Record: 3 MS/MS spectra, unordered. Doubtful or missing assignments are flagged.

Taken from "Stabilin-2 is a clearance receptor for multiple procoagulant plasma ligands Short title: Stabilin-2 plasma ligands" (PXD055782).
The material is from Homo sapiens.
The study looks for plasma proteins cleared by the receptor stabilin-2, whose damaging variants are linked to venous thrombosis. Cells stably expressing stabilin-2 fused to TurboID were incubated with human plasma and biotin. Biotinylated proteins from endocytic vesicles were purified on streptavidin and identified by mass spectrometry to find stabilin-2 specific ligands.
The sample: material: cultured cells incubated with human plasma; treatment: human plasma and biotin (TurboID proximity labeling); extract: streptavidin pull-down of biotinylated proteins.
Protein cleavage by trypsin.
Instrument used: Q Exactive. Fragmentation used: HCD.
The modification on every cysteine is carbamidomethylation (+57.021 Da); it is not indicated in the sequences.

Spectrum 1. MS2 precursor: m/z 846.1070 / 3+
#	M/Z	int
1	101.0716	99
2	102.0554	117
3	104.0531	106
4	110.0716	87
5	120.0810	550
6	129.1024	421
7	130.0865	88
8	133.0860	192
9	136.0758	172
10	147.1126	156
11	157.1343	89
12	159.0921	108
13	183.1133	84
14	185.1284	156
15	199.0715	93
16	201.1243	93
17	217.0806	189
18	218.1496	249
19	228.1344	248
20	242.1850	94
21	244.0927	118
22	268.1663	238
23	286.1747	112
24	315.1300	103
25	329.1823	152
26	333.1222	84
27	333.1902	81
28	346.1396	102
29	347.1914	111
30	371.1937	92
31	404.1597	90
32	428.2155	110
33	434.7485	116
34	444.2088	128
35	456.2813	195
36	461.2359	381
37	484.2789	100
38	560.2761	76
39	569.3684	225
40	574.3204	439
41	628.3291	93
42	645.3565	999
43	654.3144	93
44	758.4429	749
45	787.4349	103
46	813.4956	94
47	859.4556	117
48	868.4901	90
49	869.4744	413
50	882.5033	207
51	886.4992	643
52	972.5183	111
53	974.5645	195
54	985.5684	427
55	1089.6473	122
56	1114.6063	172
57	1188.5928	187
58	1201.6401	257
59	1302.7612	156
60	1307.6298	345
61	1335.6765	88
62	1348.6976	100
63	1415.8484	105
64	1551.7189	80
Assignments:
y1+ +K: 147.1126
y2+ +A: 218.1496
y3+ +E: 347.1914
y4+ +N: 461.2359
y5+ +L: 574.3204
y6+ +A: 645.3565
y7+ +I: 758.4429
y8+ +Q: 886.4992
y9+ +V: 985.5684
y10+ +E: 1114.6063
y11+ +S: 1201.6401
y12+ +F: 1348.6976
b2+ +LK: 242.1850
b4+ +DV: 456.2813
b5+ +I: 569.3684
b7+ +SM: 787.4349
b9+ +NA: 972.5183
b11+ +SE: 1188.5928
b14+ +FSE: 1551.7189
y1-H2O+: 129.1024
y1-NH3+: 130.0865
y2-NH3+: 201.1243
y3-H2O+: 329.1823
y4-NH3+: 444.2088
y6-NH3+: 628.3291
y8-H2O+: 868.4901
y8-NH3+: 869.4744
y8-H2O++: 434.7485
y9-H2O++: 484.2789
internal IA-CO: 157.1343
internal IA: 185.1284
internal SE-H2O: 199.0715
internal SE: 217.0806
internal VQ: 228.1344
internal NE: 244.0927
internal NEA: 315.1300
internal SMN: 333.1222
internal SMNA: 404.1597
internal ALNE: 428.2155
immonium Q: 101.0716
immonium E: 102.0554
immonium M: 104.0531
immonium F: 120.0810
Best match: LKDVISMNASEFSEVQIALNEAK (prob. 0.99)
Elemental formula: C110H182N28O38S
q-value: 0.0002

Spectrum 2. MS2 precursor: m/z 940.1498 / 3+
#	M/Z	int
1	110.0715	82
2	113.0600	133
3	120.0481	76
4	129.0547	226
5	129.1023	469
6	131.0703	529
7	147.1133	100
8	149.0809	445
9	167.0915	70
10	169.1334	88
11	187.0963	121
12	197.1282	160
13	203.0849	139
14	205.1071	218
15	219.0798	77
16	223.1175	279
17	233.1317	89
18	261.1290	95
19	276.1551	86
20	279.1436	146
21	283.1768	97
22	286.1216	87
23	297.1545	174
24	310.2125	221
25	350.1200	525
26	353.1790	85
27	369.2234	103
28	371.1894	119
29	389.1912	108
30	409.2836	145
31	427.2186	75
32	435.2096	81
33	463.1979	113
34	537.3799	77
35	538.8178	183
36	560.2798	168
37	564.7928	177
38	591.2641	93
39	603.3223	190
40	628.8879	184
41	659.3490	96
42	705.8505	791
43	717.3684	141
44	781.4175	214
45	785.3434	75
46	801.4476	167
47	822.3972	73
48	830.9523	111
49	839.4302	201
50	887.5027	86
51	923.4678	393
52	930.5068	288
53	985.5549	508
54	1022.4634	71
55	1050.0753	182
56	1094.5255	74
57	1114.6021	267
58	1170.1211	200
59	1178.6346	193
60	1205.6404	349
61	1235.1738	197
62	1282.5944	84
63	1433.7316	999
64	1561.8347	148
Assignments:
y3+ +PPR: 369.2234
y8+: 923.4678
y11+ +PGK: 1205.6404
y11++: 603.3223
y13+ +PM: 1433.7316
y13++: 717.3684
y14+ +K: 1561.8347
y14++: 781.4175
y15++ +V: 830.9523
y16++ +I: 887.5027
y18++ +PV: 985.5549
y19++ +E: 1050.0753
y20++ +E: 1114.6021
y21++ +Q: 1178.6346
y22++ +L: 1235.1738
b2+ +MA: 203.0849
b3+ +M(+15.99): 350.1200
b5+ +LQ: 591.2641
y21-NH3++: 1170.1211
b3-CH4SO+: 286.1216
internal PV-CO: 169.1334
internal PV: 197.1282
internal AM(+15.99): 219.0798
internal M(+15.99)L-CO: 233.1317
internal M(+15.99)L: 261.1290
internal PGK: 283.1768
internal PVI: 310.2125
internal PVIV: 409.2836
internal PVIVK: 537.3799
Best match: MAM(+15.99)LQEEPVIVKPMPGKPNTQNPPR (prob. 0.80); alternatively M(+15.99)AMLQEEPVIVKPMPGKPNTQNPPR (prob. 0.20)
Too few site-determining ions to place the modification firmly.

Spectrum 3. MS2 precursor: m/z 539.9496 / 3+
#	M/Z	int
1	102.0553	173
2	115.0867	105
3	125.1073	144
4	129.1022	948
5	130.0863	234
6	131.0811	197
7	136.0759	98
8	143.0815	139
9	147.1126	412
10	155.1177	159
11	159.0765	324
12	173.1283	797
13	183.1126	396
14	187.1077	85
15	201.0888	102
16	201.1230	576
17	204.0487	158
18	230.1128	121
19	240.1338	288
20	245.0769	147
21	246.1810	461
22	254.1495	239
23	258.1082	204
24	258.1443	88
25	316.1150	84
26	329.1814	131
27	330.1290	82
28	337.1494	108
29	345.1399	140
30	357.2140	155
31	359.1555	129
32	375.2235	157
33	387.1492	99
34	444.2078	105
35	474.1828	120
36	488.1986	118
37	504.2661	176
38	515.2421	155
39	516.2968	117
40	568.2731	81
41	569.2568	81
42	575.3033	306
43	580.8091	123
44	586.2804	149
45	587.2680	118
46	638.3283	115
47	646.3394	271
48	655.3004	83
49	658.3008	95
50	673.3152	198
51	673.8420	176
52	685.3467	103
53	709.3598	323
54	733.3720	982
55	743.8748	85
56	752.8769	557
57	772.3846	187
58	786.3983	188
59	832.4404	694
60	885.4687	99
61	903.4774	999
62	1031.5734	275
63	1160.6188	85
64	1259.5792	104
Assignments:
y1+ +K: 147.1126
y2+ +V: 246.1810
y3+ +E: 375.2235
y4+ +E: 504.2661
y5+ +A: 575.3033
y6+ +A: 646.3394
y7+ +S: 733.3720
y8+ +V: 832.4404
y9+ +A: 903.4774
y10+ +K: 1031.5734
y11+ +E: 1160.6188
y11++: 580.8091
y12++ +D: 638.3283
y13++ +A: 673.8420
y14++ +A: 709.3598
y15++ +S: 752.8769
b2+ +LS: 201.1230
b6+: 587.2680
b8+ +KA: 786.3983
b9+ +V: 885.4687
y1-H2O+: 129.1022
y1-NH3+: 130.0863
y3-H2O+: 357.2140
y15-H2O++: 743.8748
b2-H2O+: 183.1126
b3-H2O+: 254.1495
b6-H2O+: 569.2568
a2+: 173.1283
internal AA-CO: 115.0867
internal SA-CO: 131.0811
internal AA: 143.0815
internal SA: 159.0765
internal VS: 187.1077
internal AE: 201.0888
internal SAA: 230.1128
internal EK-H2O: 240.1338
internal DE: 245.0769
internal AAD: 258.1082
internal EK: 258.1443
internal ADE: 316.1150
internal EKA: 329.1814
internal AEE: 330.1290
internal SAAD: 345.1399
internal SAAE: 359.1555
internal AADE: 387.1492
internal ADEK: 444.2078
immonium E: 102.0553
Best match: LSAADEKAVSAAEEVK (prob. 0.99)
Elemental formula: C68H116N18O27
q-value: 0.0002